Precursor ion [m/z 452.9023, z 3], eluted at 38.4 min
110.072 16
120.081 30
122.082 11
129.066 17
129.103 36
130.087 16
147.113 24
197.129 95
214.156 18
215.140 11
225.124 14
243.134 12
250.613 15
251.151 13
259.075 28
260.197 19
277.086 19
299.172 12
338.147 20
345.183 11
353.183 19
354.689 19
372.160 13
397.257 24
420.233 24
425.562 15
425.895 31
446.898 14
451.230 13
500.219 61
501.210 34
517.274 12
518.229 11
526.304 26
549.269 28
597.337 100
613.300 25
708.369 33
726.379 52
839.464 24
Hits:
* QIEM(ox)LEAEHLK, probability 99%
Modifications: oxidation on M4; Molecular formula: C58H97N15O20S; Monoisotopic mass: 1355.6755 Da; Precursor error: +7.0 ppm; Matched intensity: 72%; Bonds covered: 7 of 10; Taxon: Homo sapiens; Neutral mass: 1355.685 Da; Stretches of unproven order: Q1-M4
Annotated peaks:
immonium H 110.072
y1-H2O 129.103
y1-NH3 130.087
y1 147.113
a2 214.156
IE-CO internal 215.140
b2-NH3 225.124
IE internal 243.134
HL internal 251.151
EM(ox)-H2O internal 259.075
y2 260.197
EM(ox) internal 277.086
y5^2 299.172
AEH internal 338.147
b3-H2O 353.183
y6-H2O^2 354.689
y3 397.257
y7^2 420.233
p-H2O^3 446.898
AEHL internal 451.230
b4-H2O 500.219
b4 518.229
y4 526.304
y9-H2O^2 549.269
y5 597.337
b5-H2O 613.300
y6-H2O 708.369
y6 726.379
y7 839.464

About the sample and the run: Species sampled: Homo sapiens. Precursor fragmentation: HCD.